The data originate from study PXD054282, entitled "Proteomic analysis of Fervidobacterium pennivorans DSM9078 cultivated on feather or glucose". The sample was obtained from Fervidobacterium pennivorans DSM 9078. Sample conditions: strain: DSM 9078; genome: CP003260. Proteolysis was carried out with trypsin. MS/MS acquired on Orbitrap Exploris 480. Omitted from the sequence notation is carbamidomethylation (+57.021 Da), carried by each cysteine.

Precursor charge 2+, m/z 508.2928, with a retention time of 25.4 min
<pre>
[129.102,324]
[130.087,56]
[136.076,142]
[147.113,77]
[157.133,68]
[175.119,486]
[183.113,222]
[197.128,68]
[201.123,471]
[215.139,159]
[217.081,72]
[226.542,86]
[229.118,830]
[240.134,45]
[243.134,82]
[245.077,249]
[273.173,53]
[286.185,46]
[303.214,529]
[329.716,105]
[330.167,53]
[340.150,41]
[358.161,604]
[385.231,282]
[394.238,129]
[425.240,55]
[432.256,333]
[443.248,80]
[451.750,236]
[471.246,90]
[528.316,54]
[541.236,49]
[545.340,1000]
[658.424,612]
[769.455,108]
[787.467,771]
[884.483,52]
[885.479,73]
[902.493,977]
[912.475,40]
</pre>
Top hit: LDEIIEKR
ID confidence: 99%
Formula: C44H78N12O15 | Calculated monoisotopic mass: 1014.5710 Da | Precursor mass error: +0.1 ppm | Share of listed intensity explained: 87% | Bond coverage: 7 of 7 | Protein: PLP-dependent enzyme possibly involved in cell wall biogenesis (Ferpe_0240, H9UA46) | Position in protein: 256-263 | Organism: Fervidobacterium pennivorans | Order taken from the database: none
Fragment assignments: y1 at 175.12, a2 at 201.12, int(EI-CO) at 215.14, int(DE-CO) at 217.08, b2 at 229.12, int(EI) at 243.13, int(DE) at 245.08, y4++ at 273.17, y2-NH3 at 286.19, y2 at 303.21, y5++ at 329.72, a3 at 330.17, b3-H2O at 340.15, b3 at 358.16, y6-H2O++ at 385.23, y6++ at 394.24, y3 at 432.26, a4 at 443.25, y7++ at 451.75, b4 at 471.25, y4-NH3 at 528.32, y4 at 545.34, y5 at 658.42, y6-H2O at 769.46, y6 at 787.47, y7-H2O at 884.48, y7 at 902.49